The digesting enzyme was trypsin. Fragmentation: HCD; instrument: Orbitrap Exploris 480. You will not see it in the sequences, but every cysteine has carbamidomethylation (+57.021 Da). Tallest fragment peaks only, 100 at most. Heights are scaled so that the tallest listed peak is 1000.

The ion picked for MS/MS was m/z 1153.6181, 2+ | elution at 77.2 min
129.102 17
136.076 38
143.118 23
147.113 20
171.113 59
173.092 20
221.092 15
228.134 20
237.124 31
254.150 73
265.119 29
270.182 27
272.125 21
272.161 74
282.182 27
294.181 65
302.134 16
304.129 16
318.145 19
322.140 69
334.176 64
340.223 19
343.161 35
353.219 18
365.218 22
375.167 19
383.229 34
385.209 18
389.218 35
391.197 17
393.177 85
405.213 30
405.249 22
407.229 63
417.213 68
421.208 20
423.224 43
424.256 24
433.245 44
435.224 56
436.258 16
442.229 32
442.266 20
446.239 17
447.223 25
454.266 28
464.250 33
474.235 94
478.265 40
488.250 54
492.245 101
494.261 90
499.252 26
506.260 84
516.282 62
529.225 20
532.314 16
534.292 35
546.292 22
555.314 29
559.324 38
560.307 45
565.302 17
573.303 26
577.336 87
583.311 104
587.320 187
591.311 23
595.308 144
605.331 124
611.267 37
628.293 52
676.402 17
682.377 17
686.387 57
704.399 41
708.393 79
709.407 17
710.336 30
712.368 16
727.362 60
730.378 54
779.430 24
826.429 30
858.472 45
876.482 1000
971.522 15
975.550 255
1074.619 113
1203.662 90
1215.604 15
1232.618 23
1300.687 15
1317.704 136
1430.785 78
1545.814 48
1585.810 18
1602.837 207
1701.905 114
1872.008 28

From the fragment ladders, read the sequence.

The precursor has m/z 1153.6181 and charge 2+, which gives a neutral mass of 2305.222 Da.

y ladder, read from the C-terminal end, beginning with water plus a proton (19.018):
y1 147.113: +128.095 = K
y2 294.181: +147.068 = F
y3 423.224: +129.043 = E
y4 494.261: +71.037 = A
y5 595.308: +101.047 = T
y6 708.393: +113.085 = L/I
y7 779.430: +71.037 = A
y8 876.482: +97.052 = P
y9 975.550: +99.068 = V
y10 1074.619: +99.069 = V
y11 1203.662: +129.043 = E
y12 1317.704: +114.042 = N
y13 1430.785: +113.081 = L/I
y14 1545.814: +115.029 = D
y15 1602.837: +57.023 = G
y16 1701.905: +99.068 = V
y18 1872.008: +170.103 = perhaps A + V, or G + L/I (order unknown)
From the end of the y ladder to the whole peptide (MH+): 434.22 = a stretch that the mass alone does not identify

Take a proton (1.007) as the start and read the b series from the N-terminus:
b2 171.113: +170.106 = perhaps A + V, or G + L/I (order unknown)
b3 272.161: +101.048 = T
b4 435.224: +163.063 = Y
b5 492.245: +57.021 = G
b6 605.331: +113.086 = L/I
b7 704.399: +99.068 = V
b 1232.618: +528.219 = a stretch that the mass alone does not identify

Combined: <gap 170.106>TYGLVGDLNEVVPALTAEFK. These steps give only the mass of each gap. Mass does not tell L from I, so L stands for either.

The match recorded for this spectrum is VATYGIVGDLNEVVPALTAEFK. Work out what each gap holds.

VA weighs 170.106, for the gap of 170.106.
Peptide mass: 2305.221 Da (calculated).

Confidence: almost certain
Annotated peaks: 876.48 y8+; 975.55 y9+; 1602.84 y15+; 587.32 b6-H2O+; 595.31 y5+; 1317.70 y12+; 605.33 b6+; 1701.91 y16+; 1074.62 y10+; 583.31 internal PALTAE; 492.25 b5+; 474.24 b5-H2O+; 494.26 y4+; 1203.66 y11+; 577.34 a6+; 393.18 internal ATYG; 708.39 y6+; 1430.79 y13+; 272.16 b3+; 254.15 b3-H2O+; 322.14 internal TYG; 417.21 b4-H2O+; 294.18 y2+; 334.18 internal YGI; 407.23 a4+; 171.11 b2+; 686.39 b7-H2O+; 435.22 b4+; 1545.81 y14+; 858.47 y8-H2O+; 433.25 internal YGIV; 423.22 y3+; 704.40 b7+; 136.08 Imm-Y; 343.16 internal DLN; 383.23 internal PALT; 464.25 a5+; 442.23 internal NEVV; 237.12 internal TY-CO; 405.21 y3-H2O+; 265.12 internal TY; 1872.01 y18+; 454.27 internal PALTA; 282.18 internal PAL; 270.18 internal GIV; 779.43 y7+; 1232.62 b12+; 143.12 a2+; 272.13 internal VGD; 147.11 y1+; 173.09 internal AT; 228.13 internal LN; 1585.81 y15-NH3+; 385.21 internal IVGD; 129.10 y1-H2O+; 676.40 a7+; 302.13 internal TAE; 304.13 internal TYG-H2O; 971.52 b10-H2O+; 221.09 internal YG; 1300.69 y12-NH3+